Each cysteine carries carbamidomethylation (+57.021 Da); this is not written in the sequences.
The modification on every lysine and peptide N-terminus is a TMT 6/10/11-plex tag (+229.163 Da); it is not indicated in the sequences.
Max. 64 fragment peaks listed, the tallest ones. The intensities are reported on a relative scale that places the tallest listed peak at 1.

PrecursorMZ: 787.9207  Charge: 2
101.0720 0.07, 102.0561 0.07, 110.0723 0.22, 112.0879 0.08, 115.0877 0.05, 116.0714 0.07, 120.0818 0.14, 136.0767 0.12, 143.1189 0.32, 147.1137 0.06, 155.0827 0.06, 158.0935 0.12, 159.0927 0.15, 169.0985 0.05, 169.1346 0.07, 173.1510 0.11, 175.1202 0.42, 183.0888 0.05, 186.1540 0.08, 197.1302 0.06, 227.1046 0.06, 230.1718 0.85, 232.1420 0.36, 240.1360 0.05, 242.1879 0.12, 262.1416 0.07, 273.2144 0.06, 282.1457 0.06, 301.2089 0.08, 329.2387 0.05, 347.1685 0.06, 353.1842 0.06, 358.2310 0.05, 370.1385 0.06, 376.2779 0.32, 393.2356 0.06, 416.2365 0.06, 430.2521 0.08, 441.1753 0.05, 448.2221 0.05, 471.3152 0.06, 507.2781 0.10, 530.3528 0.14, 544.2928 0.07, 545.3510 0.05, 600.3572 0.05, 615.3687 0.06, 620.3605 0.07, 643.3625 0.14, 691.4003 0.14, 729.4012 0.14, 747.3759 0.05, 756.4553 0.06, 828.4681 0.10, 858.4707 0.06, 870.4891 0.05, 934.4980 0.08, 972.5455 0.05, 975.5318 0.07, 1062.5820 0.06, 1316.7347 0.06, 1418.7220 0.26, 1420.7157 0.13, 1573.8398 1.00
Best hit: AEVAEVFPGVN(+0.98)GR
Reliability: 0.99
Competing matches: none in contention
Elemental formula: C67[13C]4H112N17[15N]O22; Protein: Deoxyguanosinetriphosphate triphosphohydrolase-like protein (dgt, Q0K670); Position in protein: 228-240; Species: Cupriavidus necator; Measured neutral mass: 1573.827 Da; Order taken from the database: V3-A4, P8-V10
Peak annotations: 102.06 [imm(E)]; 112.09 [imm(R-NH3)]; 120.08 [imm(F)]; 158.09 [y1-NH3+]; 175.12 [y1+]; 230.17 [intact tag]; 232.14 [y2+]; 273.21 [a1+]; 301.21 [b1+]; 347.17 [y3+]; 430.25 [b2+]; 600.36 [b4+]; 729.40 [b5+]; 747.38 [y7+]; 828.47 [b6+]; 975.53 [b7+]

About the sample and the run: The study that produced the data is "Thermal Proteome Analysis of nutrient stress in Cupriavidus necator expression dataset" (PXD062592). The analysed material came from Cupriavidus necator H16. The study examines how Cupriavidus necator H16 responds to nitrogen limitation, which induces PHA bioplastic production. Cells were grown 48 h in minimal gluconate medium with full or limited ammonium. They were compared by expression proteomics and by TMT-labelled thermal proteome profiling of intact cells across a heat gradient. Sample conditions: strain: H16; material: cells. Protein digestion was performed with trypsin. Spectra from Q Exactive. The peak lists were processed by MaxQuant, which moves fragments of known charge to their 1+ m/z.